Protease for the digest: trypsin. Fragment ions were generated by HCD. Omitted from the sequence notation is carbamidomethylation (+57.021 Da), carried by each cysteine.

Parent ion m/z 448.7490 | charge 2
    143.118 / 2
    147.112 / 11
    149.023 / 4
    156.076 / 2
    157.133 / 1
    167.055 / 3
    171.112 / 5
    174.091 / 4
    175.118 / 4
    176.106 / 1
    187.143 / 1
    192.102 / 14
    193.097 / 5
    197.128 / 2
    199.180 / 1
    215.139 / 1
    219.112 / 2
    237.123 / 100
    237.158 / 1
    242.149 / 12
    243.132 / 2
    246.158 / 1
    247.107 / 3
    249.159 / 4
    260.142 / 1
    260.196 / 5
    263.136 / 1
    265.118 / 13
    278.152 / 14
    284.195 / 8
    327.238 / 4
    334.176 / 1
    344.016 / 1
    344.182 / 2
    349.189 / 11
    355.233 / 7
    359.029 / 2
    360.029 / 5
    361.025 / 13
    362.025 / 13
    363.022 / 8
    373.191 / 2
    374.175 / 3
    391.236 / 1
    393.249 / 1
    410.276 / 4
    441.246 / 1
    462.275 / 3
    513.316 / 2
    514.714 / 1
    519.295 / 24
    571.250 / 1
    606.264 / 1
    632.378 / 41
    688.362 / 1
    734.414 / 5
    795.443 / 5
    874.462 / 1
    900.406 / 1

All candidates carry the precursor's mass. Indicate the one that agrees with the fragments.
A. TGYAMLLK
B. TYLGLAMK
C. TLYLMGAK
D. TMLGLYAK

B
The b and y ion matches total 3 for A, 8 for B, 4 for C and 2 for D.

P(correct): 0.99
Marked peaks:
  237.123 a2
  632.378 y6
  519.295 y5
  278.152 y2
  265.118 b2
  242.149 GLA internal
  349.189 y3
  147.112 y1
  284.195 LGL internal
  355.233 LGLA internal
  795.443 y7
  171.112 LG internal
  247.107 b2-H2O
  462.275 y4
  143.118 LG-CO internal
  373.191 GLAM internal
  260.142 y2-H2O
  334.176 YLG internal